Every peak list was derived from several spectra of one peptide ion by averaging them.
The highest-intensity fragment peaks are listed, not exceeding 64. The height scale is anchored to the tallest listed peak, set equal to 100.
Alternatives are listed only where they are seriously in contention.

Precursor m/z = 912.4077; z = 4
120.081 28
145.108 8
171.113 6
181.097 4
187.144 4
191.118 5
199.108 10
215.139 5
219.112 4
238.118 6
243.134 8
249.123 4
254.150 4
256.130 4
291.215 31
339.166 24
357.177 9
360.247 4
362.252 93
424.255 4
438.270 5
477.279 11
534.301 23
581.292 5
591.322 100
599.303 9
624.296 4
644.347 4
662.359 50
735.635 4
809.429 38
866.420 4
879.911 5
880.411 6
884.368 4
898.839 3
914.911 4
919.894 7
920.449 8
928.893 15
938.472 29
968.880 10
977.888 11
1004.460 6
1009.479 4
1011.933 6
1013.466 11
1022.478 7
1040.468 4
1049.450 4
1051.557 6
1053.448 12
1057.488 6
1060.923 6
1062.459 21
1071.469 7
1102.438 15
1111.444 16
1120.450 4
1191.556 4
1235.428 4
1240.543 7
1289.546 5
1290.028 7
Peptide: (itraq4)-HRS(ph)NSFSDEREFS(ph)APSTPTGTLEFAGGDAK(itraq4) (confidence 30%) or (itraq4)-HRSNSFS(ph)DEREFS(ph)APSTPTGTLEFAGGDAK(itraq4) (confidence 15%) or (itraq4)-HRSNS(ph)FSDEREFS(ph)APSTPTGTLEFAGGDAK(itraq4) (confidence 15%) or (itraq4)-HRS(ph)NSFS(ph)DEREFSAPSTPTGTLEFAGGDAK(itraq4) (confidence 10%)
Fragment assignments (first sequence):
  120.08 imm F
  145.11 intact tag
  171.11 int(TP-CO)
  181.10 int(TP-H2O)
  187.14 int(TL-CO)
  191.12 int(FA-CO)
  199.11 int(TP)
  215.14 int(TL)
  219.11 int(FA)
  238.12 int(APS-H2O)
  243.13 int(LE)
  254.15 b3-H3PO4++
  256.13 int(APS)
  291.22 y1
  357.18 int(APST)
  362.25 y2
  438.27 b2
  477.28 y3
  534.30 y4
  591.32 y5
  599.30 int(PTGTLE)
  644.35 y6-H2O
  662.36 y6
  809.43 y7
  928.89 b14-H3PO4++
  938.47 y8
  968.88 b14-H2O++
  977.89 b14++
  1051.56 y9
  1060.92 b16-H2O++
  1071.47 b17-H3PO4++
  1111.44 b17-H2O++
  1120.45 b17++
  1290.03 b21-NH3++

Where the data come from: Species of origin: Mus musculus. Fragmentation = HCD.